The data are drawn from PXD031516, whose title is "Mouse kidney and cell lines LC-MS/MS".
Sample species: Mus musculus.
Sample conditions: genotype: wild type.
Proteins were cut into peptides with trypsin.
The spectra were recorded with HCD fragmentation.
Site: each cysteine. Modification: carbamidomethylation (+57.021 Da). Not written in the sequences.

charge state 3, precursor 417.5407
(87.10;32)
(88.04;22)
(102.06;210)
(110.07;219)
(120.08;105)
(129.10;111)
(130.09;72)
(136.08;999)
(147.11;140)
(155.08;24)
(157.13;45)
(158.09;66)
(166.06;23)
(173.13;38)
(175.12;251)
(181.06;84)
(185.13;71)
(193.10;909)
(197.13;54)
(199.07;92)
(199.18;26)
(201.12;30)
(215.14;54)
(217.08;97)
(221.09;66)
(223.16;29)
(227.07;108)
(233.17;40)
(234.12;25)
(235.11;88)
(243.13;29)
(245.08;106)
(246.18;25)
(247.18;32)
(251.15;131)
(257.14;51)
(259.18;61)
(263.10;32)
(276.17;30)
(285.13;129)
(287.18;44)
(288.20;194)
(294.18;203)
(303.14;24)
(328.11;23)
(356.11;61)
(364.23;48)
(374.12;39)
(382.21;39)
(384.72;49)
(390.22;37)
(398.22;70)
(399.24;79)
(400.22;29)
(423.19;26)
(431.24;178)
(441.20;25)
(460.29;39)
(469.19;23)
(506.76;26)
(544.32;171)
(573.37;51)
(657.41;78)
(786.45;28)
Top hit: GYEDEILHFK (prob. 0.99)
Modifications: none | Molecular formula: C58H83N13O18 | Calculated mass: 1249.5979 Da | Mass error: +1.9 ppm | Intensity explained: 72% | Bonds covered: 7 of 9 | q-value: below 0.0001 | Protein match: DNA repair protein RAD50 (Rad50, P70388) | Taxon: Mus musculus | Observed mass: 1249.600 Da
Explained peaks:
88.04: D immonium
102.06: E immonium
110.07: H immonium
120.08: F immonium
129.10: y1-H2O
130.09: y1-NH3
136.08: Y immonium
147.11: y1
193.10: a2
215.14: internal-EI-CO
217.08: internal-ED-CO
221.09: b2
223.16: internal-LH-CO
227.07: internal-ED-H2O
243.13: internal-EI
245.08: internal-ED
251.15: internal-LH
257.14: internal-HF-CO
276.17: y2-H2O
285.13: internal-HF
294.18: y2
356.11: internal-EDE-H2O
364.23: internal-ILH
374.12: internal-EDE
384.72: y6-H2O++
398.22: internal-LHF
431.24: y3
506.76: y8-H2O++
544.32: y4
657.41: y5
786.45: y6